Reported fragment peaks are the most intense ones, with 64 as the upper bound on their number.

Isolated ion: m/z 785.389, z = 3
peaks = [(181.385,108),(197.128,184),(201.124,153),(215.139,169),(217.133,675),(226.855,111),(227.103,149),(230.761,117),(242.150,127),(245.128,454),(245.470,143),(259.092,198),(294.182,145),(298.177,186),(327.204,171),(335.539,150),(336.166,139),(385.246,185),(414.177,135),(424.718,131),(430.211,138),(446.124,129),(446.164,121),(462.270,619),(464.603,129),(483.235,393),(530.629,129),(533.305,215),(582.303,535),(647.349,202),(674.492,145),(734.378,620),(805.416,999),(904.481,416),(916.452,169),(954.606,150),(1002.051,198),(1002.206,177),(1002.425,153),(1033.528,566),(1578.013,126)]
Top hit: VALTPEM(ox)TGLYEEVASNASTVR, probability 90%
Modified residues: oxidation on M7
Calculated monoisotopic mass: 2353.1471 Da
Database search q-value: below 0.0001
From protein: DUF4292 domain-containing protein (CT1212, Q8KD43)
Peak assignments: y8 805.42 | y7 734.38 | y4 462.27 | y10 1033.53 | y9 904.48 | y5 533.31 | y6 647.35 | b4 385.25 | b9 916.45

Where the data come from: The specimen is from Chlorobaculum tepidum TLS. Sample conditions: material: whole cell lysate; time: 40 hours post incubation. Protein cleavage by trypsin. Spectra were acquired by HCD fragmentation.